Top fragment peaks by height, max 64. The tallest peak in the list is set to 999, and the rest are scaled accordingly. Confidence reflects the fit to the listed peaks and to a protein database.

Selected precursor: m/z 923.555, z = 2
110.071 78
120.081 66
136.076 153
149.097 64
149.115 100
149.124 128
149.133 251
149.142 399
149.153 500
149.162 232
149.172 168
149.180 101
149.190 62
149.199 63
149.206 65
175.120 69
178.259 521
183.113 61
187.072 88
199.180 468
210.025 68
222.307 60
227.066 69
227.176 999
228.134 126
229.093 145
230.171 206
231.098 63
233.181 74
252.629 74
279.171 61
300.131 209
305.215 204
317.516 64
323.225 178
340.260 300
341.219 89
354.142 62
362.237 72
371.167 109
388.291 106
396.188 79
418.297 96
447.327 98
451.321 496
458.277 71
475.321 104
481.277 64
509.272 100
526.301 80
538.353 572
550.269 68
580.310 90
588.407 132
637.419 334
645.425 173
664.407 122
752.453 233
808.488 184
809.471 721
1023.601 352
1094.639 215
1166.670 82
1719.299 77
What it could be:
- LLLINNAATLGDVSK[TMTpro] (secure)
Formula: C76[13C]7H145N19[15N]2O25 | Cleavages seen: 7 of 14 | Source protein: Sepiapterin reductase (Spr, Q64105) | Residues: 96-110
Peaks accounted for:
* 199.18 = a_2
* 227.18 = b_2
* 228.13 = IN internal
* 229.09 = NN internal
* 300.13 = NNA internal
* 305.22 = tag ion
* 340.26 = b_3
* 341.22 = LIN internal
* 371.17 = NNAA internal
* 451.32 = y_1
* 538.35 = y_2
* 637.42 = y_3
* 664.41 = b_6-NH3
* 809.47 = y_5
* 1023.60 = y_7

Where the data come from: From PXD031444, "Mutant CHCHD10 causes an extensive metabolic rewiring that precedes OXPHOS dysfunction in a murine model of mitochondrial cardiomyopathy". The sample analysed here came from Mus musculus. Sample details: material: heart. Cleavage enzyme: trypsin. Fragmentation by HCD; spectra measured on Orbitrap Fusion Lumos.